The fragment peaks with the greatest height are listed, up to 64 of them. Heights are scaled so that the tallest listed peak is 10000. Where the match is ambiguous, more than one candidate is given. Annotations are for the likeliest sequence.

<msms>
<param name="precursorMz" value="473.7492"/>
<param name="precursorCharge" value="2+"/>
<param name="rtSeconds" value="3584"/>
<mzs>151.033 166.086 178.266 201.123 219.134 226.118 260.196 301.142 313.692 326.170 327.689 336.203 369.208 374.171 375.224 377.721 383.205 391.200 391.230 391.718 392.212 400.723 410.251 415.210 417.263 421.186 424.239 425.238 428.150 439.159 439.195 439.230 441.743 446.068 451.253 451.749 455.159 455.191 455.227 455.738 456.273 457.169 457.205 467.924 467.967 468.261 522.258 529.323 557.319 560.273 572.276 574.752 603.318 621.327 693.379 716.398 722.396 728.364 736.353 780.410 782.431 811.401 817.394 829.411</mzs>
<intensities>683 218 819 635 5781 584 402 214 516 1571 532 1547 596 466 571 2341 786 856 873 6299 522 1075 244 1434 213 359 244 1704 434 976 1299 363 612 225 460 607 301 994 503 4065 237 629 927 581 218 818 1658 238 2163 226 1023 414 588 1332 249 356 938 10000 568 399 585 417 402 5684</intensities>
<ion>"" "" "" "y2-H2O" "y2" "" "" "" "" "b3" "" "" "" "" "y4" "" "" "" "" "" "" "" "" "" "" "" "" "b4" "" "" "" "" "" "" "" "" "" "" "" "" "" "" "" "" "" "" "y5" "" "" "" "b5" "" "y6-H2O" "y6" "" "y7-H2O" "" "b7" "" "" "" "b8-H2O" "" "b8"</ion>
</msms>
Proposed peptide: DPIVM[+15.9949]GVTV
Assignment confidence: very strong
Chemical formula: C41H71N9O14S
Calculated mass: 945.4841 Da
Intensity explained: 43%
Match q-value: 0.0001
Organism: Homo sapiens
Stretches of unproven order: D1-I3, G6-V7

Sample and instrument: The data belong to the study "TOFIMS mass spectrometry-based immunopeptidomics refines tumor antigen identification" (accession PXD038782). Source species: Homo sapiens. Sample details: extract: HLA ligand immunoaffinity purification; method: Orbitrap Fusion Lumos DDA. The spectra come from peptides that were not subjected to protease digestion. Ion dissociation was performed by CID.